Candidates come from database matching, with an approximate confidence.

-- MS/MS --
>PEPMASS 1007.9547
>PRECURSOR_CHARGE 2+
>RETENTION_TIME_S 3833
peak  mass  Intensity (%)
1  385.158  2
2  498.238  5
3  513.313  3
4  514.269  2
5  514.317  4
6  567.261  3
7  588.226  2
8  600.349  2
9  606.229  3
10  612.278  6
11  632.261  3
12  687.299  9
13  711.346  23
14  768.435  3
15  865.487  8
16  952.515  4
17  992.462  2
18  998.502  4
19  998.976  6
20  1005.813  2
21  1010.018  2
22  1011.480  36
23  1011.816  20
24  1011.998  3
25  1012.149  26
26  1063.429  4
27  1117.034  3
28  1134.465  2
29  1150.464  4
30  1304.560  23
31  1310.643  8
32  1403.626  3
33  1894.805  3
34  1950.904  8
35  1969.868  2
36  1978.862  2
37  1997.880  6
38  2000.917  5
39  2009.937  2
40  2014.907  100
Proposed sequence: [Gln->pyro-Glu]-QC[Propionamide]VINVPSLC[Propionamide]GM[Oxidation]DHTEK, strong
Theoretical neutral mass: 2013.8958 Da
Precursor error: -0.5 ppm
Share of listed intensity explained: 46%
Bonds covered: 5 of 16
From protein: Protein kinase C alpha type (PRKCA, P17252)
Position in protein: 142-158
Neutral mass: 2013.895 Da
Residues whose order the peaks leave open: Q1-V3, P7-D13, H14-K17
Marked peaks: y4 at 514.269, y11 at 1304.560, y12 at 1403.626, b3 at 385.158, b4 at 498.238, b5 at 612.278, b6 at 711.346, prec at 2014.907

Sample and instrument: Taxon: Homo sapiens. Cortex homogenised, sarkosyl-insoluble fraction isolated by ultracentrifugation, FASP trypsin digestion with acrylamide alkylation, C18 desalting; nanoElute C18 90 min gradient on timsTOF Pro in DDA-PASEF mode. Conditions of this sample: material: cerebral cortex; clinical group: chronic traumatic encephalopathy; extract: sarkosyl-insoluble fraction. Proteins were subjected to digestion with trypsin. The mass spectrometer used for acquisition was timsTOF Pro.